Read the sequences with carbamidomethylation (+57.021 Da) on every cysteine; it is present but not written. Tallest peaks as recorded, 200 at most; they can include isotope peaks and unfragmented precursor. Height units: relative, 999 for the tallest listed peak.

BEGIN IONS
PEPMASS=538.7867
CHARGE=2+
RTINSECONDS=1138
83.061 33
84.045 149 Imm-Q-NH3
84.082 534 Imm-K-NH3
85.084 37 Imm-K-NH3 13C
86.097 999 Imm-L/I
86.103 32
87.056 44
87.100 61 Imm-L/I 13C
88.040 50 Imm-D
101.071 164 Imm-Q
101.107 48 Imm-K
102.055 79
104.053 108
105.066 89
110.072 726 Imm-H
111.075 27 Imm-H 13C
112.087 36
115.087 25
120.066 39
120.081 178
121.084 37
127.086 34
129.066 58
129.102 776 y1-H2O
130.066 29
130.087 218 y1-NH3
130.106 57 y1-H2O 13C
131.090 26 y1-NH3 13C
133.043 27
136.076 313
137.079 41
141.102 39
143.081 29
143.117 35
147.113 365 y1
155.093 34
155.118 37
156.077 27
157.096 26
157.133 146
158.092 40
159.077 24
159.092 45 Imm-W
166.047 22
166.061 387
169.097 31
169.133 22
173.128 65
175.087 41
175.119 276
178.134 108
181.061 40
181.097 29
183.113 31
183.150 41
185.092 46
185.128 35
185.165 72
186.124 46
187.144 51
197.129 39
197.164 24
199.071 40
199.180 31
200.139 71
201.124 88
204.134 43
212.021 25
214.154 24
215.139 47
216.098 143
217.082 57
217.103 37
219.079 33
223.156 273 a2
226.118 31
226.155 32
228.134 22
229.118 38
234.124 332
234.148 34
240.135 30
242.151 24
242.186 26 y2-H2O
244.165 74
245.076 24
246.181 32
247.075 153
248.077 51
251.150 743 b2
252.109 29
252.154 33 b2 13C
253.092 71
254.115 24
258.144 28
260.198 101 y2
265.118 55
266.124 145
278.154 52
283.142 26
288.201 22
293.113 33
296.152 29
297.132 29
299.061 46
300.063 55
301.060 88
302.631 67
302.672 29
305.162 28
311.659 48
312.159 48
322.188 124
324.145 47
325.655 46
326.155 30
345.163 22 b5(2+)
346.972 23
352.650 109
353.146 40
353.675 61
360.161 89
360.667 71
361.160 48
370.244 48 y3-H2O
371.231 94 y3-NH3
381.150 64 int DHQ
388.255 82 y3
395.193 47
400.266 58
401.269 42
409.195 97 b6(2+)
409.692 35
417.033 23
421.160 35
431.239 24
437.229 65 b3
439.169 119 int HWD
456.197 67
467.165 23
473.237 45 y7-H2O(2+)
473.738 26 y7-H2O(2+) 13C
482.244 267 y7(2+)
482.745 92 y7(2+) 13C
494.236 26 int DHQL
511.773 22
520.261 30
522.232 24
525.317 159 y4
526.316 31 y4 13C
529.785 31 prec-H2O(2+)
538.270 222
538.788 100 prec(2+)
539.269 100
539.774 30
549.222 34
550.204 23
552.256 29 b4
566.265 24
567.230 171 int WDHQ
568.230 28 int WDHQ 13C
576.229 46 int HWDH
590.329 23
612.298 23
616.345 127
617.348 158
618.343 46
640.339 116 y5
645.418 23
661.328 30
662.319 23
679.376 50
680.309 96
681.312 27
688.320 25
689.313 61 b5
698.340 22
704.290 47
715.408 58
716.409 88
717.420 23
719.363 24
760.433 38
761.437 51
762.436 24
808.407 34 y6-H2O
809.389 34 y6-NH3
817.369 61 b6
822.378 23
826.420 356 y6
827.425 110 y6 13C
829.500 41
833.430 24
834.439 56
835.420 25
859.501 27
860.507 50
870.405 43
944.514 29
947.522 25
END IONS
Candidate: LHWDHQLK - 99%
Modified residues: none
Chemical formula: C50H73N15O12
Monoisotopic mass: 1075.5563 Da
Mass error: +2.4 ppm
Share of listed intensity explained: 48%
Bond coverage: 7 of 7
From protein: Microtubule associated protein 1S (EmuJ_000346700, A0A068XZZ3)
Residues: 238-245
Taxon: Echinococcus multilocularis

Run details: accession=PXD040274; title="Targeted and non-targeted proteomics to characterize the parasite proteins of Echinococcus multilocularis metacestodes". Source species: Echinococcus multilocularis. The sample: material: metacestode vesicle tissue; method: nanoLC C18, Q Exactive, data-dependent label-free. Protease used: trypsin. Fragmented by HCD.